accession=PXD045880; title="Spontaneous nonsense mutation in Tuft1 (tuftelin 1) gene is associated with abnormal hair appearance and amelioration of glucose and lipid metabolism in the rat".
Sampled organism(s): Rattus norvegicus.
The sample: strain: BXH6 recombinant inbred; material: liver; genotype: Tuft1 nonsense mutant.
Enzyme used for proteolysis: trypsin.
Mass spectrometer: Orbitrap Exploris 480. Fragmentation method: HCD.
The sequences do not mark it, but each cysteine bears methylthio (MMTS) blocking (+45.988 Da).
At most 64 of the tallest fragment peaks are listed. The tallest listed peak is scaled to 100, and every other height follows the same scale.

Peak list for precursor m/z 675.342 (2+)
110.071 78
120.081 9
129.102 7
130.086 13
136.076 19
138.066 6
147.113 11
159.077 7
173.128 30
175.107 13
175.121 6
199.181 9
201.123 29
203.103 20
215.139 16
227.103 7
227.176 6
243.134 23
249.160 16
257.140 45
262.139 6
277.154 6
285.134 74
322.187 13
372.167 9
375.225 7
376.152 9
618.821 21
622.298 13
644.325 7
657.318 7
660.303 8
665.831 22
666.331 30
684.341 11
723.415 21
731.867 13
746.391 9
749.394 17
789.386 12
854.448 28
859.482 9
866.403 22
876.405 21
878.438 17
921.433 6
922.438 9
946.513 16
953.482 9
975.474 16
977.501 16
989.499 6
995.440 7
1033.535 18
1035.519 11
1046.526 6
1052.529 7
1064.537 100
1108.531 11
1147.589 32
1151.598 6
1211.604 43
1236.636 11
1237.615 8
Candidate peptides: {"TTNSSLEEIIDK": 0.98}
Molecular formula: C56H96N14O24
Theoretical neutral mass: 1348.6722 Da
Matched intensity: 19%
Taxon: Rattus norvegicus
Explained peaks:
y1: 147.113
y2: 262.139
y3: 375.225
y6: 746.391
y7: 859.482
y8: 946.513
y9: 1033.535
y10: 1147.589
b2: 203.103
b9: 975.474
y1-H2O: 129.102
y1-NH3: 130.086
a2: 175.107
p-H2O 2+: 666.331